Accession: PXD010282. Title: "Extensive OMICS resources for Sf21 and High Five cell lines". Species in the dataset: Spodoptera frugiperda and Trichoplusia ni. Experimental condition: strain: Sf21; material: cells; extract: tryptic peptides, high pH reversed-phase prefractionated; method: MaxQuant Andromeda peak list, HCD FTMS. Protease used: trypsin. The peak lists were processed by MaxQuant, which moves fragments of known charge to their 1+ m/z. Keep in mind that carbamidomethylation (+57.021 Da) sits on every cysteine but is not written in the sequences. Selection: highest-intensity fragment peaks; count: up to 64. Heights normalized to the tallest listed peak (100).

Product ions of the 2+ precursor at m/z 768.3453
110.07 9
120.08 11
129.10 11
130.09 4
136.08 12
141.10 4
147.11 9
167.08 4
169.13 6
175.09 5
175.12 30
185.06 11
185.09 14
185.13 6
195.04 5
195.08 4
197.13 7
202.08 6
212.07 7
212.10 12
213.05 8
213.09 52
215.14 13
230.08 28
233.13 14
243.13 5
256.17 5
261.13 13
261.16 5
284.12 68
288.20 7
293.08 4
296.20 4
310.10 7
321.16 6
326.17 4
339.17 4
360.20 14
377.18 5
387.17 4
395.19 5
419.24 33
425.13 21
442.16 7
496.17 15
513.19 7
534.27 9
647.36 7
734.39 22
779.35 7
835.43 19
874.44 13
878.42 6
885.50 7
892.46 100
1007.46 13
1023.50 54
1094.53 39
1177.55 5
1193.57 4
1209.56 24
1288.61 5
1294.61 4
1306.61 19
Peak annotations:
m/z 175.12: y1
m/z 288.20: y2
m/z 419.24: y3
m/z 534.27: y4
m/z 647.36: y5
m/z 734.39: y6
m/z 835.43: y7
m/z 892.46: y8
m/z 1023.50: y9
m/z 1094.53: y10
m/z 1209.56: y11
m/z 1306.61: y12
m/z 230.08: b2
m/z 442.16: b4
m/z 513.19: b5
m/z 874.44: y8-H2O
m/z 1288.61: y12-H2O
m/z 212.07: b2-H2O
m/z 310.10: b3-NH3
m/z 425.13: b4-NH3
m/z 496.17: b5-NH3
m/z 202.08: a2
m/z 185.09: int. PD-CO
m/z 212.10: int. NP
m/z 213.09: int. PD
m/z 284.12: int. PDA
Best match: DNPDAMGTSLDMLR, probability 0.99
Modifications: none | Precursor mass error: +0.3 ppm | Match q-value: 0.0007